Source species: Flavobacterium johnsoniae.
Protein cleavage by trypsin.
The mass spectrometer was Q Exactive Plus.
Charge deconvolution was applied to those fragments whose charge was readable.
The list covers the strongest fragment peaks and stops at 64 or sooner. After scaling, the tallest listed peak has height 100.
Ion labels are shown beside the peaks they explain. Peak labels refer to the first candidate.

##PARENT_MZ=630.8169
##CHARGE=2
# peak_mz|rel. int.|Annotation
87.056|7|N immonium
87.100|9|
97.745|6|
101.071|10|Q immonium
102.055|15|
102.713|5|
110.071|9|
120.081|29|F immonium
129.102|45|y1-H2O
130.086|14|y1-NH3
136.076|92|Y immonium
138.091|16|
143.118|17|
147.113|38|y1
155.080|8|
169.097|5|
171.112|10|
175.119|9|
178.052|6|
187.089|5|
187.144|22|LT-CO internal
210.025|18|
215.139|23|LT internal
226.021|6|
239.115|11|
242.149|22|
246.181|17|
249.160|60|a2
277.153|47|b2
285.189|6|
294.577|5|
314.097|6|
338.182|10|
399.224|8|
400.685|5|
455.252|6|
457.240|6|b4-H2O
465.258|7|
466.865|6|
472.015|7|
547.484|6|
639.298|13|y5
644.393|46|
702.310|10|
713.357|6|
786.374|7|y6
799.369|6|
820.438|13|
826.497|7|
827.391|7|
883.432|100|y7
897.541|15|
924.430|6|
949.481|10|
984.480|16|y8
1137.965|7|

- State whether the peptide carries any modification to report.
  None to report.

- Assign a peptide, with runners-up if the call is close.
  1. YLTPFNQSYK (confidence 99%)

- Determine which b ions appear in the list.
  b2.

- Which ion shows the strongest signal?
  m/z 883.432 represents y7, namely the last 7 residues (PFNQSYK), charge 1+.

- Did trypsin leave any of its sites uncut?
  Count: 0.

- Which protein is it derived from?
  beta-N-acetylhexosaminidase (Fjoh_2039, A5FIA4), residues 631 to 640.